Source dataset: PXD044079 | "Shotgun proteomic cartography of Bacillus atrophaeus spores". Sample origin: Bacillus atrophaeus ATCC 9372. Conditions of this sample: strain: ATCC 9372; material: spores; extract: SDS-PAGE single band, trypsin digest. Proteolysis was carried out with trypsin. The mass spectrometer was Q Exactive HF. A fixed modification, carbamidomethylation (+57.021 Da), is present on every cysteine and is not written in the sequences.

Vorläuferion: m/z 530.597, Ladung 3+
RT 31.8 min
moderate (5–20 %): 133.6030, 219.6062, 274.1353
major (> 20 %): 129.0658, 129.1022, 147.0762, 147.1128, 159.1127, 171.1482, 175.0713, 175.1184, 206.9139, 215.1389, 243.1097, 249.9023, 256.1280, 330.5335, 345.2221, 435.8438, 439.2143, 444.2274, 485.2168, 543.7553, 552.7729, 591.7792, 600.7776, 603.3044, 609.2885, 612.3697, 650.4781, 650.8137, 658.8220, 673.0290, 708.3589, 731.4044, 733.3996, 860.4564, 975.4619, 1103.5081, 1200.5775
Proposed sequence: SSVVNQDEKEEGIR (confidence 0.99)
PTMs: none | Formula: C64H108N20O27 | Calculated monoisotopic mass: 1588.7693 Da | Intensity explained: 48% | Bond coverage: 9 of 13 | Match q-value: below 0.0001 | Species: Bacillus atrophaeus | Neutral mass: 1588.769 Da | Residues the ladder does not order: N5-Q6, G12-I13
Peak assignments:
m/z 147.0762: a2
m/z 175.0713: b2
m/z 175.1184: y1
m/z 243.1097: int NQ
m/z 256.1280: b3-18
m/z 274.1353: b3
m/z 345.2221: y3
m/z 543.7553: y9-17^2
m/z 600.7776: y10-17^2
m/z 603.3044: y5
m/z 609.2885: y10^2
m/z 658.8220: y11^2
m/z 708.3589: y12^2
m/z 731.4044: y6
m/z 860.4564: y7
m/z 975.4619: y8